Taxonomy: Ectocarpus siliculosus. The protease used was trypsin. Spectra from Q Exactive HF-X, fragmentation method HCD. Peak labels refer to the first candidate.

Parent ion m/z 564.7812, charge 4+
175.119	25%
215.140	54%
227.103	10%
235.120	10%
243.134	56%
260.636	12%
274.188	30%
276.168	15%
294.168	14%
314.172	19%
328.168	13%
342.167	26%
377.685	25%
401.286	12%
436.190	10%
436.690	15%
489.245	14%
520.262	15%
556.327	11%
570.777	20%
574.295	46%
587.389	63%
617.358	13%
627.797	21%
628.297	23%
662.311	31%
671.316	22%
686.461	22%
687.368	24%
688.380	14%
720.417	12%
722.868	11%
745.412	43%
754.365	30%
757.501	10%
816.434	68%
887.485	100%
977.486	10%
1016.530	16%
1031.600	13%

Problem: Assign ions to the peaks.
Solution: {"574.295": "y5", "662.311": "b12-H2O++", "274.188": "y2", "175.119": "y1", "628.297": "b11++ iso1", "671.316": "b12++", "627.797": "b11++", "570.777": "b10++", "489.245": "b9++", "977.486": "b9", "235.120": "b2"}

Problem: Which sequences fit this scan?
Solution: PHGERVDSVYNSVEIGQDVR
ID confidence: firm
Other contenders: none

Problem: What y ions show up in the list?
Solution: y1, y2 and y5.

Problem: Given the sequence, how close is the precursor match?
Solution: Calc. m/z 564.7805, error +1.2 ppm.

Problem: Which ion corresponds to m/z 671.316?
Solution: You are looking at b12++ at m/z 671.316, which corresponds to the first 12 residues (PHGERVDSVYNS), charge 2+.

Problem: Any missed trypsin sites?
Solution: The number of missed sites is 1: after R5.